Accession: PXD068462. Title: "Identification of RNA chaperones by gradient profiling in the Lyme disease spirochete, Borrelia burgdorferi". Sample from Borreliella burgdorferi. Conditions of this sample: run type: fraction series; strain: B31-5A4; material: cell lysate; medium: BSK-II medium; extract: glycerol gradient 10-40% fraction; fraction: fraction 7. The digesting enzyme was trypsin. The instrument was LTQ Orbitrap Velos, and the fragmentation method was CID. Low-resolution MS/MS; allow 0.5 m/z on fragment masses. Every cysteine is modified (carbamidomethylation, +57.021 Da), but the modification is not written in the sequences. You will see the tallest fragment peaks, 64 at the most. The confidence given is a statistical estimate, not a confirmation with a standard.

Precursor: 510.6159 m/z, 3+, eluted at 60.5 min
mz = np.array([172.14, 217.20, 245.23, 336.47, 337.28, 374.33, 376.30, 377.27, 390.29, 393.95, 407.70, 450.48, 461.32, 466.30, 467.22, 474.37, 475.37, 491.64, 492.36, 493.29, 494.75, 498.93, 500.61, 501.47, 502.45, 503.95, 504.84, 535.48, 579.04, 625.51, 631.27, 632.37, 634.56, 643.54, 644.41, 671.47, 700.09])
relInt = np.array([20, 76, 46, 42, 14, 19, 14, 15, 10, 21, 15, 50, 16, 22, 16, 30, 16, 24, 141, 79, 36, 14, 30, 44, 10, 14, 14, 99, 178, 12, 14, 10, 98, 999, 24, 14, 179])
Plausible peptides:
1. MIESGIIDPAKVTR, firm, 99%
Mods: none | Chemical formula: C66H116N18O21S | Theoretical neutral mass: 1528.8283 Da | Mass error: -1.6 ppm | Backbone bonds with an ion: 7 of 13 | Protein match: Chaperonin GroEL (groEL, P0C923) | Protein positions: 488-501 | Neutral mass: 1528.826 Da | Termini: one end was not made by the enzyme | Order not shown by the fragments: G5-I6, P9-R14
Peak identities: y(12)(2+) = 643.54, y(13)(2+) = 700.09, y(11)(2+) = 579.04, y(10)(2+) = 535.48, y(12)-18(2+) = 634.56, a(2) = 217.20, y(8)(2+) = 450.48, b(2) = 245.23, y(6)(2+) = 336.47, y(7)(2+) = 393.95